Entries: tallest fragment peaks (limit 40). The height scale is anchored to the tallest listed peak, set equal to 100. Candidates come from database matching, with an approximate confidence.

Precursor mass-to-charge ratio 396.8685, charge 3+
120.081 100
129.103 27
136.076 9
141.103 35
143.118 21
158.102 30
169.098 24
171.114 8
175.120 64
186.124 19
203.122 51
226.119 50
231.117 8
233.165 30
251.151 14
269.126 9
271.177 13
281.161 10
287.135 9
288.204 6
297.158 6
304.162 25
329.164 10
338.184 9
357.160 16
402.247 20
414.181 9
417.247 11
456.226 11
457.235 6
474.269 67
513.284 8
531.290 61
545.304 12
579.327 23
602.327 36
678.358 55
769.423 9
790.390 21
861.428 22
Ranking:
1) MVPAGMGAGLER: 0.99
Mods: none
Chemical formula: C49H85N15O15S2
Intensity explained: 42%
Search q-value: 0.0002
Species: Homo sapiens
Precursor neutral mass: 1187.584 Da
Order not shown by the fragments: M1-V2
Peaks accounted for: 175.120 [y1], 304.162 [y2], 417.247 [y3], 474.269 [y4], 545.304 [y5], 602.327 [y6], 790.390 [y8], 861.428 [y9], 231.117 [b2], 456.226 [b5], 287.135 [y2-NH3], 203.122 [a2], 226.119 [int(PAG)], 357.160 [int(PAGM)], 414.181 [int(PAGMG)]

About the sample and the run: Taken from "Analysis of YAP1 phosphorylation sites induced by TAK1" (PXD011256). This one is from Homo sapiens. The protease used was trypsin. Instrument: LTQ Orbitrap Elite (fragmentation by HCD).